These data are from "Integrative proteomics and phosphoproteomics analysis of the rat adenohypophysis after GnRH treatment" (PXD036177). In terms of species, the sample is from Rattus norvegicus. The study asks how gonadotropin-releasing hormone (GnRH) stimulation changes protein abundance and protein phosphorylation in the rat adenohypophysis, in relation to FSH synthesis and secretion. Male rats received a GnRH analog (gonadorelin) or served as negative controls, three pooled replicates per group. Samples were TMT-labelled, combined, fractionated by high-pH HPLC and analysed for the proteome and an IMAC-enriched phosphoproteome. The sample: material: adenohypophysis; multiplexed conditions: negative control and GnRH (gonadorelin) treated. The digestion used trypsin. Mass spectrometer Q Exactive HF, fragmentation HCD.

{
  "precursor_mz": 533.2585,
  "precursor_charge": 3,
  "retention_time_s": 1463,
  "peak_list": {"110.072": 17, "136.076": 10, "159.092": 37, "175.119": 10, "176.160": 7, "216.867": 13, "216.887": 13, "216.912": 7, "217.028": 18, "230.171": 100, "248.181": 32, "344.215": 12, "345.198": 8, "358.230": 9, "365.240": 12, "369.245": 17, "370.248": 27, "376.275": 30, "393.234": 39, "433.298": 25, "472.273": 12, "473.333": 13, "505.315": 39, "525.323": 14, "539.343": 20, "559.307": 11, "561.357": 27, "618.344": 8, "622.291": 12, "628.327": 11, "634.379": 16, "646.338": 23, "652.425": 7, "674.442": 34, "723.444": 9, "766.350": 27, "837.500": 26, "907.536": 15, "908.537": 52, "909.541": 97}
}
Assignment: [+229.1629]-NQSSWGSGENFR
Confidence in the match: very high, 99%
PTMs: a TMT 6/10/11-plex tag on the N-terminus; Share of listed intensity explained: 29%; Backbone bonds with an ion: 7 of 11; Protein's organism: Rattus norvegicus
Identified fragments:
ion	m/z
imm W	159.092
y1	175.119
intact tag	230.171
b1	344.215
b2	472.273
b3	559.307
a4	618.344
y5	622.291
b4-18	628.327
b4	646.338
y7	766.350